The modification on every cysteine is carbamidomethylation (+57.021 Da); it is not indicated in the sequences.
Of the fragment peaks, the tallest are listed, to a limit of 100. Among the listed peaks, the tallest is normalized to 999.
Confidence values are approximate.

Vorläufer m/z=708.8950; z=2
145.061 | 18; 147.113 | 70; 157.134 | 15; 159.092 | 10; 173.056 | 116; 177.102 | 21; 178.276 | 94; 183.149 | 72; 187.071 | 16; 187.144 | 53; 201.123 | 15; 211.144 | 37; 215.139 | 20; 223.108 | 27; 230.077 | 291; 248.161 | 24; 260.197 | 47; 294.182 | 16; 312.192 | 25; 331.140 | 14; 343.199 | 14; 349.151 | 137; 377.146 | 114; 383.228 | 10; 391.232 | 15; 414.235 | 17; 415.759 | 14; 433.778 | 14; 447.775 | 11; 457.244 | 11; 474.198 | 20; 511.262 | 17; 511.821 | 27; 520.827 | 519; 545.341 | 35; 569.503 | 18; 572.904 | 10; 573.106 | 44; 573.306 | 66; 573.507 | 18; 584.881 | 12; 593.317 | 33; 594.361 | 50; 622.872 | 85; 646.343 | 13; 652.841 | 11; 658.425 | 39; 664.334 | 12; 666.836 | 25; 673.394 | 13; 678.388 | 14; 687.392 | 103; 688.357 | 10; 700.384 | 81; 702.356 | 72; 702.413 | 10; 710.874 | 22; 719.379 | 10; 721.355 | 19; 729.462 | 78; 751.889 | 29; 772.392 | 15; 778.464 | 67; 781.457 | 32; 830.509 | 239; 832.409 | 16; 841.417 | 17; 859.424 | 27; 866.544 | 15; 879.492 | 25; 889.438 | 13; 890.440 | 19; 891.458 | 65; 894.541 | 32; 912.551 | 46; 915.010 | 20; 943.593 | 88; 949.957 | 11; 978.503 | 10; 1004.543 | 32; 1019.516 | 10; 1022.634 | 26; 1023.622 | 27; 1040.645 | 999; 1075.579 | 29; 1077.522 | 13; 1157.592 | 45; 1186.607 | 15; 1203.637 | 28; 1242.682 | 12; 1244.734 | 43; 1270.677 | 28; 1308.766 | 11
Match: (+43.01)-EGFPITAIREIK
Confidence: 85%
Other contenders: none found
PTMs: carbamylation on the N-terminus; Formula: C64H105N17O19; Calculated mass: 1415.7773 Da; Observed mass: 1415.775 Da; Residues the ladder does not order: R9-E10
Peak identities:
ion	m/z
a1+	145.061
y1+	147.113
b1+	173.056
internal PI-CO	183.149
internal IT-CO	187.144
internal PI	211.144
internal IT	215.139
b2+	230.077
y2+	260.197
internal PIT-H2O	294.182
internal PIT	312.192
a3+	349.151
b3+	377.146
internal PITA	383.228
y7++	415.759
b4+	474.198
y9-H2O++	511.821
y9++	520.827
y4+	545.341
y10++	594.361
y11++	622.872
y5+	658.425
precursor-NH3++	700.384
y6+	729.462
y7+	830.509
y8+	943.593
y9-H2O+	1022.634
y9-NH3+	1023.622
y9+	1040.645
b10+	1157.592
a11+	1242.682
y11+	1244.734
b11+	1270.677

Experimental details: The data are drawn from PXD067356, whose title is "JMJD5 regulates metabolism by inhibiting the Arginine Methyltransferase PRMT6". The study's record names Homo sapiens and Mus musculus. Digestion enzyme: trypsin. For these measurements the instrument was Orbitrap Fusion Lumos and fragmentation was done by HCD.